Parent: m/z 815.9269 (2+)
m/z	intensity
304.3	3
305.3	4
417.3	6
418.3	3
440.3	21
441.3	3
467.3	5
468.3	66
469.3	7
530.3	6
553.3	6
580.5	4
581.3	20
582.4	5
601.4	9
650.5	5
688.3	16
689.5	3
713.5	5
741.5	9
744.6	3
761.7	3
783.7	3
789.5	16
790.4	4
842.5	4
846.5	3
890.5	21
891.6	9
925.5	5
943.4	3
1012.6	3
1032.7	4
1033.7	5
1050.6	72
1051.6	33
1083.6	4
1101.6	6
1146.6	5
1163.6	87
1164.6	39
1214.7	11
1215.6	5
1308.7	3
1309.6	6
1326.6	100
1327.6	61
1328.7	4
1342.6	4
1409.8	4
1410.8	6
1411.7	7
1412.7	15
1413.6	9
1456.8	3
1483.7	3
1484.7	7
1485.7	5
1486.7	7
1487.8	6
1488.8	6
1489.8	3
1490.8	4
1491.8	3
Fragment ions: 417.3: y3 | 530.3: y4 | 601.4: y5 | 688.3: y6 | 789.5: y7 | 890.5: y8 | 1050.6: y9 | 1163.6: y10 | 468.3: b1 | 581.3: b2 | 741.5: b3 | 842.5: b4 | 943.4: b5 | 1101.6: b7 | 1214.7: b8 | 1342.6: b9 | 1456.8: b10 | 1146.6: y10-NH3 | 925.5: b5-H2O | 1012.6: b6-H2O | 1083.6: b7-H2O | 440.3: a1 | 553.3: a2 | 713.5: a3 | 469.3: b1 isotope | 689.5: y6 isotope | 790.4: y7 isotope | 891.6: y8 isotope | 1051.6: y9 isotope | 1164.6: y10 isotope | 1215.6: b8 isotope
First choice: (+304.21)-YIC(+57.02)TTSAIQNR
ID confidence: 0.99
Modified residues: an iTRAQ 8-plex tag on the N-terminus and carbamidomethylation on C3; Mass error: -3.6 ppm; Backbone bonds with an ion: 10 of 10; Precursor neutral mass: 1629.839 Da; Residues whose order the peaks leave open: none

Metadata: The specimen is from Rattus rattus. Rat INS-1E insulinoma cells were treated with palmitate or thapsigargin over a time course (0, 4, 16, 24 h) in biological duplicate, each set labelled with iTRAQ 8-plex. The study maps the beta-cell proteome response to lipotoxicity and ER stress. Recorded for this sample: material: INS-1E insulinoma cells; strain: INS-1E. Proteins were subjected to digestion with trypsin. Mass spectrometer LTQ Orbitrap Velos, fragmentation CID. Low-resolution MS/MS; allow 0.5 m/z on fragment masses.